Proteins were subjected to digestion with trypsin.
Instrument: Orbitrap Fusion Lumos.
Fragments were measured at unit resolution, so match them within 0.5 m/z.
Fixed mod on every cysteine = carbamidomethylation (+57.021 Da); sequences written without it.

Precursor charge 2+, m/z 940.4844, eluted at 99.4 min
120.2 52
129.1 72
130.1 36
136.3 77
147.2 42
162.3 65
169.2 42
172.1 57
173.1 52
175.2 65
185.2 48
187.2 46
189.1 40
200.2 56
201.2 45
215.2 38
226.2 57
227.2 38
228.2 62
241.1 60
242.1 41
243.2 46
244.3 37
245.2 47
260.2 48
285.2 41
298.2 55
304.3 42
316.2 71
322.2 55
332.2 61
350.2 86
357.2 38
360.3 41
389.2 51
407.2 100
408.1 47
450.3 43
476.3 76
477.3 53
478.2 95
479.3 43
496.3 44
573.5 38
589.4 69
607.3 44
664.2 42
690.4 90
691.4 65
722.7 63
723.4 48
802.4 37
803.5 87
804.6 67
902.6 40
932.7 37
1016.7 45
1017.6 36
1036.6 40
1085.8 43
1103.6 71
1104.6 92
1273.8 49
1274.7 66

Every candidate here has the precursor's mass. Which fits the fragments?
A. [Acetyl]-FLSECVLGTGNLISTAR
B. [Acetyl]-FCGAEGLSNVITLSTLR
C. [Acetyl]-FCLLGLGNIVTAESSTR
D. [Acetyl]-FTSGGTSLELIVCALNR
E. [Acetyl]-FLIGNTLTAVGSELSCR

B = [Acetyl]-FCGAEGLSNVITLSTLR. Matches (b and y ions) = 2 for A, 15 for B, 4 for C, 3 for D and 3 for E.

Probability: 90%
Fragment ions:
175.2	y1
389.2	y3
476.3	y4
589.4	y5
690.4	y6
803.5	y7
902.6	y8
1016.7	y9
1103.6	y10
1273.8	y12
350.2	b2
407.2	b3
478.2	b4
607.3	b5
664.2	b6
332.2	b2-H2O
322.2	a2
120.2	imm F
1017.6	y9 isotope